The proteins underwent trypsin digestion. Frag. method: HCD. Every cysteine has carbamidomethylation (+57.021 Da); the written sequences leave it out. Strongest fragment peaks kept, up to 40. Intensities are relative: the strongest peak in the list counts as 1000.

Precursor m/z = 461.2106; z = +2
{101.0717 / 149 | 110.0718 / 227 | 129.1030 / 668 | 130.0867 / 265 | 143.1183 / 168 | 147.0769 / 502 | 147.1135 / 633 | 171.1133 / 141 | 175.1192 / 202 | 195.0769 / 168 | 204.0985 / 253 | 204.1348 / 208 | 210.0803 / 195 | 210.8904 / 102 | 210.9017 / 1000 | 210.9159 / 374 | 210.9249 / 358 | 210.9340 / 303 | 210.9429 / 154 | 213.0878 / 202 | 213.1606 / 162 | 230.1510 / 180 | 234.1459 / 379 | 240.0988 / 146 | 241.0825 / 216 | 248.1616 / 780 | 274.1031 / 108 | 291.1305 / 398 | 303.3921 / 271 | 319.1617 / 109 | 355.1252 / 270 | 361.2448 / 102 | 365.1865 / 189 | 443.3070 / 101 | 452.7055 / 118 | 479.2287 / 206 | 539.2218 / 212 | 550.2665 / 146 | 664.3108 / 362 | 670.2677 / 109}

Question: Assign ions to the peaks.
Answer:
y1: 147.1135
y2: 234.1459
y3: 365.1865
y4: 479.2287
y5: 550.2665
y6: 664.3108
y1-H2O: 129.1030
y1-NH3: 130.0867
b2-H2O: 240.0988
b2-NH3: 241.0825
b3-NH3: 355.1252
b5-H2O: 539.2218
b6-H2O: 670.2677
a1: 101.0717

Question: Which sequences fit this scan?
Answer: QENANMSK, very high

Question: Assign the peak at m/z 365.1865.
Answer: It is y3 at m/z 365.1865: the last 3 residues (MSK), charge 1+.